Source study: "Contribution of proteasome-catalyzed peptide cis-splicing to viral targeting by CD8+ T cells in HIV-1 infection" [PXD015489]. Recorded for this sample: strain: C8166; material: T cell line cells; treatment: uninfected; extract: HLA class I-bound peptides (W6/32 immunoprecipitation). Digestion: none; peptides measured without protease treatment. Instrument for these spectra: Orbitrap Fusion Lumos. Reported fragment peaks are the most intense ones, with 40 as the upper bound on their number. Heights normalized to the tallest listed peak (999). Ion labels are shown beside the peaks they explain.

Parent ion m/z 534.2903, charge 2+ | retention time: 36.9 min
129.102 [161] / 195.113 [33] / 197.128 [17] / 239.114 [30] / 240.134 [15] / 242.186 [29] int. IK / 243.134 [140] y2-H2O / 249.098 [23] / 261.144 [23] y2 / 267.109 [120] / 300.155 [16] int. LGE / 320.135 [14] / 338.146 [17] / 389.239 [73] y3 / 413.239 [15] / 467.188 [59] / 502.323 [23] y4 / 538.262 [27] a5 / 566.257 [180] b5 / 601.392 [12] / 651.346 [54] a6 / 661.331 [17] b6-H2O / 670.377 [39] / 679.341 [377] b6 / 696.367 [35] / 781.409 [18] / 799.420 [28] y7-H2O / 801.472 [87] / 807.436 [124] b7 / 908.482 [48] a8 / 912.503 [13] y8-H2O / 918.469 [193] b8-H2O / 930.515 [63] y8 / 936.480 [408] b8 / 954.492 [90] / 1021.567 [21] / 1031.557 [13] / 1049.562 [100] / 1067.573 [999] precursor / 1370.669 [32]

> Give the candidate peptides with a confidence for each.
HLGEEIKEL 99%

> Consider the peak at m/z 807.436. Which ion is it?
Peak at m/z 807.436, assigned b7: the first 7 residues (HLGEEIK), charge 1+.

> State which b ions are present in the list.
b5, b6, b7 and b8.